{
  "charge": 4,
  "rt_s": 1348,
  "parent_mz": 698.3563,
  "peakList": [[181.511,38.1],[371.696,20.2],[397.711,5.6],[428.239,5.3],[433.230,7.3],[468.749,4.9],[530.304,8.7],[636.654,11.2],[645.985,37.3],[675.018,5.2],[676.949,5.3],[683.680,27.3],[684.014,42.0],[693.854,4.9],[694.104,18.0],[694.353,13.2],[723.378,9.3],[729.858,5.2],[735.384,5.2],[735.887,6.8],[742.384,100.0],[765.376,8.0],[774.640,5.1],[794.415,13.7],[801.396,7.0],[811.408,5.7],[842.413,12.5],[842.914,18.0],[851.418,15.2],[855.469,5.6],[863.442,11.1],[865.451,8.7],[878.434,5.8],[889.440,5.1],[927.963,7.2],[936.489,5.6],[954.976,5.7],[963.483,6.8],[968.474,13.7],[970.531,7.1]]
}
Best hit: (pyro)-QRELAAAAAAEANAHAATPHLPDINAGR - high, 90%
Chemical formula: C118H188N40O39
Theoretical neutral mass: 2789.3957 Da
Error: +0.1 ppm
Explained intensity: 83%
Bond coverage: 12 of 27
From protein: Uncharacterized protein (CHLRE_15g639100v5, A0A2K3CWR1)
Residues: 191-218
Residues the ladder does not order: Q1-A7, A12-A14, A17-T18, P19-H20, P22-D23, I24-R28
Assignments: 371.696 y7^2, 397.711 b8^2, 428.239 y8^2, 433.230 b9^2, 468.749 b10^2, 530.304 y5, 645.985 b20^3, 683.680 b21^3, 684.014 b21^3 iso1, 693.854 prec-H2O^4, 694.104 prec-NH3^4, 694.353 prec-NH3^4 iso1, 723.378 b7, 729.858 b15^2, 735.384 y14^2, 735.887 y14^2 iso1, 742.384 y7, 765.376 b16^2, 794.415 b8, 842.413 b18-H2O^2, 842.914 b18-H2O^2 iso1, 851.418 b18^2, 855.469 y8, 863.442 y17^2, 865.451 b9, 927.963 y18^2, 936.489 b10, 954.976 y19-NH3^2, 963.483 y19^2, 968.474 b20^2

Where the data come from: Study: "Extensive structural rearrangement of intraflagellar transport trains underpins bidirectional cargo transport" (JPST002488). The sample is from Chlamydomonas reinhardtii. The peptides result from digestion with trypsin. The mass spectrometer used for acquisition was Orbitrap Eclipse.